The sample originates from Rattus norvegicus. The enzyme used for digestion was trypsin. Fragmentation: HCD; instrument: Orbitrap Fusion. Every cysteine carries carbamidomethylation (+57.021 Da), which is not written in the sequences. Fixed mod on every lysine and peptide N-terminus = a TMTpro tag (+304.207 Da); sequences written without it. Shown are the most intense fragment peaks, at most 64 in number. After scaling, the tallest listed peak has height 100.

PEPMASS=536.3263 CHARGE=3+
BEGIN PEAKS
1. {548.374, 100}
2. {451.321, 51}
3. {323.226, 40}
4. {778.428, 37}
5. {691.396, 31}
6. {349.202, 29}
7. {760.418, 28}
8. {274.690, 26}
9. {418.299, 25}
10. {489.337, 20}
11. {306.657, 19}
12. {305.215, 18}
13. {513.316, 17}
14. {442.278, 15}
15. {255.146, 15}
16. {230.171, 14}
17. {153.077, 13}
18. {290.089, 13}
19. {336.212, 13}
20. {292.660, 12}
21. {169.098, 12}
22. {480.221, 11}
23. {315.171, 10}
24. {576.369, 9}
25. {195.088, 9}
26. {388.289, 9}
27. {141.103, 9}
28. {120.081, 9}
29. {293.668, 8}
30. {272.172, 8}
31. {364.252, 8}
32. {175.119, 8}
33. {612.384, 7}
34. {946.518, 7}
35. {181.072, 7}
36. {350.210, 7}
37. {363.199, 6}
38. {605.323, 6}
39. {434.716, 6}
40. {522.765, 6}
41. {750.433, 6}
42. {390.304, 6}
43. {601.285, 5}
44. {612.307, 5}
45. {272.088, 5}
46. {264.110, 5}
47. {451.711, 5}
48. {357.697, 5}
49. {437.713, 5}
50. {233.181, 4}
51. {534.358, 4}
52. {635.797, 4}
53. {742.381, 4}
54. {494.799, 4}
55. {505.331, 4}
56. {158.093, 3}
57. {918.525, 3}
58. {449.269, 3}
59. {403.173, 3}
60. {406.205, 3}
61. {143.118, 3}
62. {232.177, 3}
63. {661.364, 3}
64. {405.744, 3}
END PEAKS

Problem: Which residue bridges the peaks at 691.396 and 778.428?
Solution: Taking the difference yields 87.032, in agreement with serine (S), residue mass 87.032.

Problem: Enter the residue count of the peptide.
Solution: The peptide is 10 residues long.

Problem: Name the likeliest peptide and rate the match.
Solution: LASDSPALPK
Estimated probability: 99%

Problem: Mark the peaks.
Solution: {"y1": 451.321, "y2": 548.374, "y2 2+": 274.690, "b1": 418.299, "b2": 489.337, "b3": 576.369, "b4": 691.396, "b5": 778.428, "b7": 946.518, "b5-H2O": 760.418, "a1": 390.304, "a5": 750.433, "a7": 918.525, "internal PA-CO": 141.103, "internal PA": 169.098, "tag ion": 305.215}